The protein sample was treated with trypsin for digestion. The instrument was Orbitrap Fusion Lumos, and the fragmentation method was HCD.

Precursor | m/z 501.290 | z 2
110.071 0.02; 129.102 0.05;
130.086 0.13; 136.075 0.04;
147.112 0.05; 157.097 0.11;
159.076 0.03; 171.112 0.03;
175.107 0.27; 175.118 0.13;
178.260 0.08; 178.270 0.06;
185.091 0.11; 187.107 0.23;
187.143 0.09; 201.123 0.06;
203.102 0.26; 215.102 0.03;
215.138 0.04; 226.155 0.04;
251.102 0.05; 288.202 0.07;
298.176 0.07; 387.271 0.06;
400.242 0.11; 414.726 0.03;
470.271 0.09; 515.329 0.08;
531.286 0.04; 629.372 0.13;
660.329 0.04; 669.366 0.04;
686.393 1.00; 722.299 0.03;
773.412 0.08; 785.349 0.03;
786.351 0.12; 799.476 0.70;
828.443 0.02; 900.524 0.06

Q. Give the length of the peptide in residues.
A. It has 9 residues.

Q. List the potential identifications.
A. TTIGNQVIR
Confidence: very strong

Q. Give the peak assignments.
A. 175.118 y1 | 288.202 y2 | 387.271 y3 | 515.329 y4 | 629.372 y5 | 686.393 y6 | 799.476 y7 | 400.242 y7^2 | 900.524 y8 | 203.102 b2 | 669.366 y6-NH3 | 185.091 b2-H2O | 298.176 b3-H2O | 175.107 a2 | 171.112 int. IG | 187.143 int. TI-CO | 215.138 int. TI

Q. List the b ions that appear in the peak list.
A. b2.